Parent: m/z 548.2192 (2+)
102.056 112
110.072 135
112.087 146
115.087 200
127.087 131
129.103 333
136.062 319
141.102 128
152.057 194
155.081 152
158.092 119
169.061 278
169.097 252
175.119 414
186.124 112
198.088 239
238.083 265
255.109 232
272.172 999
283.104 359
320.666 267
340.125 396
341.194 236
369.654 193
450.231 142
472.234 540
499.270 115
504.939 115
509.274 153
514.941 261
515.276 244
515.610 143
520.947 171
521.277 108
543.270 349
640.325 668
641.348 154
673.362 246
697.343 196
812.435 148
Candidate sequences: {"EGGGGPAMS(+79.97)PR": "secure"}
Molecular formula: C40H67N14O18PS; Share of listed intensity explained: 60%; Precursor neutral mass: 1094.424 Da; Order not fixed by the main ion series: E1-G5, P6-S9
Peak assignments: 175.119 [y1], 272.172 [y2], 369.654 [y6 2+], 158.092 [y1-NH3], 341.194 [y3-H3PO4], 472.234 [y4-H3PO4], 543.270 [y5-H3PO4], 640.325 [y6-H3PO4], 320.666 [y6-H3PO4 2+], 697.343 [y7-H3PO4], 169.061 [b2-H2O], 283.104 [b4-H2O], 340.125 [b5-H2O], 102.056 [a1], 127.087 [internal-GP-CO], 141.102 [internal-PA-CO], 155.081 [internal-GP], 169.097 [internal-PA], 112.087 [R-NH3 immonium]

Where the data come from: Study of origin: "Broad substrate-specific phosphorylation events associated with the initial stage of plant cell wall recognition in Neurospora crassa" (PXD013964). The sample is from Neurospora crassa. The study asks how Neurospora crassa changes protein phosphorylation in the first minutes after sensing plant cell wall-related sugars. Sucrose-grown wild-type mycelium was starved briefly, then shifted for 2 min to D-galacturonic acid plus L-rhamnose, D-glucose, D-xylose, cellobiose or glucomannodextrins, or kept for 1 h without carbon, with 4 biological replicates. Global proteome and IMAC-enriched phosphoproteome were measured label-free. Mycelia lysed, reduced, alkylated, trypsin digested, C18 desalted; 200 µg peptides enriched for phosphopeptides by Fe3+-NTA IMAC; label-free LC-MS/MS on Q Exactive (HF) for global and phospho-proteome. Sample conditions: strain: FGSC 2489; genotype: wild type; medium: Vogel's salts, pre-grown on 2% sucrose; treatment: cellobiose; dose: 0.5%; time: 2 minute; extract: IMAC phosphopeptide enrichment.